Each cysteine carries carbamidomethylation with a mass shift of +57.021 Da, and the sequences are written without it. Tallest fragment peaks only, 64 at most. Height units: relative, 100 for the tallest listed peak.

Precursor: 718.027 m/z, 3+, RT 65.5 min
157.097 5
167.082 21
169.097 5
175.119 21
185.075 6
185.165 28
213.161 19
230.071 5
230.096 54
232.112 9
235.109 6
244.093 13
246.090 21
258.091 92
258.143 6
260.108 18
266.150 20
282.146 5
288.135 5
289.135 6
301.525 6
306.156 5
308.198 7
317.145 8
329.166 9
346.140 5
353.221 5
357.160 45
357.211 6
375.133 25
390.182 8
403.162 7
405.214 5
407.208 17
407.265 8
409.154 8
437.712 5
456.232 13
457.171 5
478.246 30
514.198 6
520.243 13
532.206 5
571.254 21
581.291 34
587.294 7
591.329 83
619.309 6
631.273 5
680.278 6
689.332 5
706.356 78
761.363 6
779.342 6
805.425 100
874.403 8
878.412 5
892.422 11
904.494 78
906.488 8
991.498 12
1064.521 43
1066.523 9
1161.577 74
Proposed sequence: VIMQDFTGVPCVVDLATMR
Match confidence: confident, 99%
Mods: only the fixed ones
Chemical formula: C93H154N24O28S3
Calculated monoisotopic mass: 2151.0527 Da
Matched intensity: 77%
Protein match: Aconitate hydratase (acnA, A0ABY6IE04)
Residues: 86-104
Species: Streptomyces peucetius
Order not shown by the fragments: V1-I2, M3-G8, T17-M18
Marked peaks: y1 at 175.12, y3 at 407.21, y4 at 478.25, y5 at 591.33, y6 at 706.36, y7 at 805.43, y8 at 904.49, y9 at 1064.52, y10 at 1161.58, y10(2+) at 581.29, b2 at 213.16, b8 at 892.42, b9 at 991.50, y2-NH3 at 289.14, y3-NH3 at 390.18, y6-NH3 at 689.33, a2 at 185.17, internal GV at 157.10, internal PC-CO at 230.10, internal MQ-CO at 232.11, internal QD at 244.09, internal PC at 258.09, internal TGV at 258.14, internal MQ at 260.11, internal VPC at 357.16, internal MQD at 375.13, internal FTGV at 405.21, internal PCVVD at 571.25

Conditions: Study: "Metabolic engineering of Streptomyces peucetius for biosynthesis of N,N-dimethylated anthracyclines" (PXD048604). Sampled organism(s): Streptomyces peucetius subsp. caesius. For digestion, trypsin was used. Instrument used: Q Exactive HF. Fragmentation used: HCD.